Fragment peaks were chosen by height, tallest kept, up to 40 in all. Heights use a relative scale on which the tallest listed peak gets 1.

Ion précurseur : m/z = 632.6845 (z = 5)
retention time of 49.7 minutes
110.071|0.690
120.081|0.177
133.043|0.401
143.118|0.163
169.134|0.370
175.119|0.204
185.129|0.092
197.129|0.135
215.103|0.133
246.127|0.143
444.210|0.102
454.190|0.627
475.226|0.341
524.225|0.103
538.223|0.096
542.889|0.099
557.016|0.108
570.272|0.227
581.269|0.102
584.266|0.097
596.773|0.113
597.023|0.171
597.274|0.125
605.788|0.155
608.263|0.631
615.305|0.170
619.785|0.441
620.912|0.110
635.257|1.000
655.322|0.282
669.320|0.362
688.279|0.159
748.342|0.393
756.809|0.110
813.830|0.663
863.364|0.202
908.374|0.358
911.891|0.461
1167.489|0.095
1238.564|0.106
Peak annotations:
mz,ion
175.119,y1 +R
475.226,y4 +GNE
635.257,y5 +C(+57.02)
748.342,y6 +I
908.374,y7 +C(+57.02)
688.279,y11++
756.809,y12++ +H
813.830,y14++ +GG
542.889,y14+++
863.364,y15++ +V
911.891,y16++ +P
608.263,y16+++
215.103,b2 +VD
1238.564,b11
169.134,int(VP-CO)
185.129,int(LA)
197.129,int(VP)
110.071,imm H
120.081,imm F
133.043,imm C(cam)
Call: VDLEISPDFLAVPVGGHENSHC(+57.02)IC(+57.02)GNER + a calcium ion in place of two protons (+37.947 Da) (site open)
How sure: 40%
Other candidates: none in contention
Neutral mass: 3158.386 Da

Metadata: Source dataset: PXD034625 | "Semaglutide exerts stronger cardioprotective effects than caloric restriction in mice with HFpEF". Taxon: Mus musculus. Conditions of this sample: material: blood plasma. Protein cleavage by trypsin. The technique used to fragment the peptides was HCD.